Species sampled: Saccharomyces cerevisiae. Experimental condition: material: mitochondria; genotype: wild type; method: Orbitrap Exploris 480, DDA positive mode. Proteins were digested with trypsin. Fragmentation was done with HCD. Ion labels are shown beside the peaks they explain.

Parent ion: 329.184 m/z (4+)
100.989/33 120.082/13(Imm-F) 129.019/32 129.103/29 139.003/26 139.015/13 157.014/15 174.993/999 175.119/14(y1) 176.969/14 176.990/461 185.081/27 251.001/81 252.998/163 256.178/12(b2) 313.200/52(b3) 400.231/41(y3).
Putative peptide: RVGPDNFKPQR
Chance of being right: 90%
Monoisotopic mass: 1312.7000 Da
Explained intensity: 6%
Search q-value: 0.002
Observed mass: 1312.707 Da
Residues the ladder does not order: R1-V2, P4-K8, P9-Q10